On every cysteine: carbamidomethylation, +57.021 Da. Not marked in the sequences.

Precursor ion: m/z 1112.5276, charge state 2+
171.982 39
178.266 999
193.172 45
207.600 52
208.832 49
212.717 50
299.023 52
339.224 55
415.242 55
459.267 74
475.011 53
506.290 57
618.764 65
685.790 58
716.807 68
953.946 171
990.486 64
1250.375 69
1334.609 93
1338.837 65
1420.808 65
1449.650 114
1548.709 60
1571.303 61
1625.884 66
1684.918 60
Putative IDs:
1. LGFPGGFVDTQDSSLEDGLNR [90%]
PTMs: none; Calculated monoisotopic mass: 2223.0444 Da; Cleavages seen: 7 of 20; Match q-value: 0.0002; Protein match: U8 snoRNA-decapping enzyme (NUDT16, A0A096MTN4); Residues: 55-75; Residues whose order the peaks leave open: L1-F3, G5-F7, T10-D12, S13-D17, G18-R21
Peak assignments:
  415.242 b4
  459.267 y4
  716.807 y13-NH3++
  953.946 y18++
  990.486 y9
  1334.609 y12
  1449.650 y13
  1548.709 y14

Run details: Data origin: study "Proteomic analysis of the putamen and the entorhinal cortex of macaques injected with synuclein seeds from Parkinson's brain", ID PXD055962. Peptides were produced with trypsin as the protease. MS/MS on Orbitrap Fusion Lumos, fragmentation by HCD.